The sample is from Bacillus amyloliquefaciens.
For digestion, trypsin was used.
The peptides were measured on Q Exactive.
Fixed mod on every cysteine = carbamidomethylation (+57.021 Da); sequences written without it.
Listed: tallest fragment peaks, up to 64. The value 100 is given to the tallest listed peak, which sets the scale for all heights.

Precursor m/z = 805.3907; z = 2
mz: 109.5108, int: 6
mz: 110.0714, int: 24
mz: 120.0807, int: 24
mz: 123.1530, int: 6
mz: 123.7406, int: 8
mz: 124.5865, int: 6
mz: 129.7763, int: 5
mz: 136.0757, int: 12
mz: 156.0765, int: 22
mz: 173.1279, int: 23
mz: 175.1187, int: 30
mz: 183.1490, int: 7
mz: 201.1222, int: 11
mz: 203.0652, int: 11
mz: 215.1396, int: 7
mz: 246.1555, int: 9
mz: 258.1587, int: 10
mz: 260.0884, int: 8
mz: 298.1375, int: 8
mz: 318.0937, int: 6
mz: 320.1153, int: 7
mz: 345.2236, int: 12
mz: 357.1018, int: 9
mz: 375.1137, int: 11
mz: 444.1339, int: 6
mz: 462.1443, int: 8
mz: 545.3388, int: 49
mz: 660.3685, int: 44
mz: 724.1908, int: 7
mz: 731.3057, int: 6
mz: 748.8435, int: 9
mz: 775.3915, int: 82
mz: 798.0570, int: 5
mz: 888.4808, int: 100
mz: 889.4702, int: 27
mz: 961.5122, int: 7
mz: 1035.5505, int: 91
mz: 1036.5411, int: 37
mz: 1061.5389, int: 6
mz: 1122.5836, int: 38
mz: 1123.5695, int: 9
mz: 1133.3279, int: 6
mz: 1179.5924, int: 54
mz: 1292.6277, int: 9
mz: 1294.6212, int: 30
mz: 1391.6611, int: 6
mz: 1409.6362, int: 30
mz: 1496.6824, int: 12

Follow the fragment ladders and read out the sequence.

With m/z 805.3907 and charge 2+, the precursor has a neutral mass of 1608.767 Da.

The y-ion series, read from the C-terminus, with a start of 19.018 (water plus a proton):
y1 175.1187: +156.1009 = R
y2 246.1555: +71.0368 = A
y3 345.2236: +99.0681 = V
y5 545.3388: +200.1152 = a gap that fits L/I + S, or T + V (order open)
y6 660.3685: +115.0297 = D
y7 775.3915: +115.0230 = D
y8 888.4808: +113.0893 = L/I
y9 1035.5505: +147.0697 = F
y10 1122.5836: +87.0331 = S
y11 1179.5924: +57.0088 = G
y12 1294.6212: +115.0288 = D
y13 1409.6362: +115.0150 = D
y14 1496.6824: +87.0462 = S
Interval from the last y ion to the full peptide (MH+): 113.09 = L/I

Result: LSDDGSFLDD[200.1152]VAR, incomplete where a mass is shown. L stands for leucine or isoleucine, which have the same mass.

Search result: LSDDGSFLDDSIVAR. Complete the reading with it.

200.1152 = SI (calculated 200.116)
Calculated mass 1608.763 Da; observed 1608.767 Da.

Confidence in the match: 99%
Peak assignments: y1+ at 175.1187, y2+ at 246.1555, y3+ at 345.2236, y5+ at 545.3388, y6+ at 660.3685, y7+ at 775.3915, y8+ at 888.4808, y9+ at 1035.5505, y10+ at 1122.5836, y11+ at 1179.5924, y12+ at 1294.6212, y13+ at 1409.6362, y14+ at 1496.6824, y14++ at 748.8435, b2+ at 201.1222, b3-H2O+ at 298.1375, a2+ at 173.1279, int SD at 203.0652, int DGS at 260.0884, int SDD at 318.0937, int SDDG at 375.1137, Imm-F at 120.0807